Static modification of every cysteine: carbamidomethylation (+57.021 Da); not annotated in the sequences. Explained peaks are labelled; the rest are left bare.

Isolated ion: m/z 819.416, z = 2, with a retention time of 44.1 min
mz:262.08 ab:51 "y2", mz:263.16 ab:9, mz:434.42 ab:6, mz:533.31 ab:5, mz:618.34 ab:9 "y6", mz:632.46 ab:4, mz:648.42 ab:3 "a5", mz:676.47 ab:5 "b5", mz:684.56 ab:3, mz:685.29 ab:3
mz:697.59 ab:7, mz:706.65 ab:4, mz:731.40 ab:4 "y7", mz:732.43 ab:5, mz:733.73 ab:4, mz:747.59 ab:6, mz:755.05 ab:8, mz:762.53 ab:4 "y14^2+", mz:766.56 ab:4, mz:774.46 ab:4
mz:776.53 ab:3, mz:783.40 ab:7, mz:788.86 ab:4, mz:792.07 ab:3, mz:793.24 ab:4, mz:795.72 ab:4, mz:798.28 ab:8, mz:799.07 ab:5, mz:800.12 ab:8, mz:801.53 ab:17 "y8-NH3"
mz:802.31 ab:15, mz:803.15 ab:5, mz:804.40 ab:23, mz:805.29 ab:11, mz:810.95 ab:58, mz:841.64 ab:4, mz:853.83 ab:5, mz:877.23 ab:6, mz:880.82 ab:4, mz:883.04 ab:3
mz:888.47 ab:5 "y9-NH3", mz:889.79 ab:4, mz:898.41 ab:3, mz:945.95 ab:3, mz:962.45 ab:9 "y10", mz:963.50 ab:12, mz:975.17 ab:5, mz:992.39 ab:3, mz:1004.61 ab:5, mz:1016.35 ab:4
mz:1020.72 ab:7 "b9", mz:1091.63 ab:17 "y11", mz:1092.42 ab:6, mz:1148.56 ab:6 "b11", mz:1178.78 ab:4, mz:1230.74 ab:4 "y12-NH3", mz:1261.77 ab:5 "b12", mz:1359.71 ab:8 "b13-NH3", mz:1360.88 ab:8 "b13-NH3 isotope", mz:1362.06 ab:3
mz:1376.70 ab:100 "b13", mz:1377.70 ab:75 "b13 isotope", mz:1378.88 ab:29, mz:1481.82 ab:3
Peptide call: NLYREGSSIGAIDSR, confident
Molecular formula: C68H112N22O25
Calculated monoisotopic mass: 1636.8169 Da
From protein: Citrate synthase, mitochondrial (Cs, Q9CZU6)
Residues: 219-233
Protein's organism: Mus musculus

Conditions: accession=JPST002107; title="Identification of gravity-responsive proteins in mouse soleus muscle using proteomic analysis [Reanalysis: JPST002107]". The biological material was derived from Mus musculus. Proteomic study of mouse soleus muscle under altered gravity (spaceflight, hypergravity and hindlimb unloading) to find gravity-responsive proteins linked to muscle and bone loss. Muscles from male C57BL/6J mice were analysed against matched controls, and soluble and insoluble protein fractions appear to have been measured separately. Enzyme: trypsin. Run on LTQ Orbitrap Elite, fragmented with CID. Fragment masses are of low resolution, good to about 0.5 m/z.